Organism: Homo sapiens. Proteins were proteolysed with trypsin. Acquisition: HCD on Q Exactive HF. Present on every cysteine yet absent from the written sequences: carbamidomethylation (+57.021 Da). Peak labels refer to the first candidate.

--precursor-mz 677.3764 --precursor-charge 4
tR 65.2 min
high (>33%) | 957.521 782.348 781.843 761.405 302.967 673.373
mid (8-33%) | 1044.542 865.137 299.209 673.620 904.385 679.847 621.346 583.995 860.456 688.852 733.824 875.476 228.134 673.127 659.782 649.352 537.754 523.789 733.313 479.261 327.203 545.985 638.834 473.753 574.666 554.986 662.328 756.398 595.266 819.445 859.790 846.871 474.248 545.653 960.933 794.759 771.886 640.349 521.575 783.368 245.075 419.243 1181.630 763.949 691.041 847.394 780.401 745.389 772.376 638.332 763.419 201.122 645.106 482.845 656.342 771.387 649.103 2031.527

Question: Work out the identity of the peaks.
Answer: 957.52 [y8] | 761.41 [y6] | 673.37 [precursor-NH3++++ isotope] | 1044.54 [y9] | 865.14 [y23+++] | 299.21 [a4] | 673.62 [precursor-NH3++++ 2nd isotope] | 584.00 [b16+++] | 860.46 [y7] | 875.48 [b16++] | 228.13 [b3] | 673.13 [precursor-NH3++++] | 649.35 [y23++++ isotope] | 479.26 [y8++] | 327.20 [b4] | 638.83 [y11-H2O++] | 554.99 [b15+++] | 662.33 [y5] | 756.40 [y19+++] | 771.89 [y13++ isotope] | 419.24 [y3] | 1181.63 [y10] | 763.42 [b21+++] | 771.39 [y13++] | 649.10 [y23++++]

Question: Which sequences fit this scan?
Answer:
  LGGVIKEKLNLSCIHSPVVNELMR - 99%